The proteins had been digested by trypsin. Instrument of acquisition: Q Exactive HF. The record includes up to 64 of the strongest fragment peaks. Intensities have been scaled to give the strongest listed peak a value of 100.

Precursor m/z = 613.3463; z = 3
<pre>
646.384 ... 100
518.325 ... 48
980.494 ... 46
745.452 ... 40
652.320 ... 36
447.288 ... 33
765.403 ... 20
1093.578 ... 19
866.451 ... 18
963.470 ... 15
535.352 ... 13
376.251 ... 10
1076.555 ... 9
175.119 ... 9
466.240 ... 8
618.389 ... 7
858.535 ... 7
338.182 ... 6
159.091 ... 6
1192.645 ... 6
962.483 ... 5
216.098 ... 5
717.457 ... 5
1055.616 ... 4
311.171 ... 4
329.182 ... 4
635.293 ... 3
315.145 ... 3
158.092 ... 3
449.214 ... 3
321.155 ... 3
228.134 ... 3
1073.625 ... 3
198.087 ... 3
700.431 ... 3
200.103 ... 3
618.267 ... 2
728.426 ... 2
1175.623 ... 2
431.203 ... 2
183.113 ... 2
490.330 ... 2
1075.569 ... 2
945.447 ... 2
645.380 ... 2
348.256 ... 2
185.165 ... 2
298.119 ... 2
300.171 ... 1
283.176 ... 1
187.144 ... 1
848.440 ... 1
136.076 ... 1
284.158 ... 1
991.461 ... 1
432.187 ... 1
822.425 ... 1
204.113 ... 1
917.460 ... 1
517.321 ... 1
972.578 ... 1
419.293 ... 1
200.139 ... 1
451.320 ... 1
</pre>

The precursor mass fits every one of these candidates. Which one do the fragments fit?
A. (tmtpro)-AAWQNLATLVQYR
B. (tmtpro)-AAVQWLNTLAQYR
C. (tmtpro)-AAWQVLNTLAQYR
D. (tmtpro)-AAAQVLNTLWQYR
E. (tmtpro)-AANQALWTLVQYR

(tmtpro)-AAAQVLNTLWQYR, labeled D. Ion types: b and y; matched: 5 for A, 5 for B, 5 for C, 17 for D and 5 for E.

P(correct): 99%
Annotation:
175.119 → y1+
338.182 → y2+
466.240 → y3+
652.320 → y4+
765.403 → y5+
866.451 → y6+
980.494 → y7+
1093.578 → y8+
1192.645 → y9+
376.251 → b1+
447.288 → b2+
518.325 → b3+
646.384 → b4+
745.452 → b5+
858.535 → b6+
972.578 → b7+
1073.625 → b8+
158.092 → y1-NH3+
321.155 → y2-NH3+
449.214 → y3-NH3+
635.293 → y4-NH3+
848.440 → y6-H2O+
962.483 → y7-H2O+
963.470 → y7-NH3+
1075.569 → y8-H2O+
1076.555 → y8-NH3+
1175.623 → y9-NH3+
728.426 → b5-NH3+
1055.616 → b8-H2O+
348.256 → a1+
419.293 → a2+
490.330 → a3+
618.389 → a4+
717.457 → a5+
198.087 → internal NT-H2O
200.103 → internal AQ
200.139 → internal QV-CO
216.098 → internal NT
228.134 → internal QV
300.171 → internal LW
311.171 → internal LNT-H2O
315.145 → internal WQ
329.182 → internal LNT
136.076 → immonium Y
159.091 → immonium W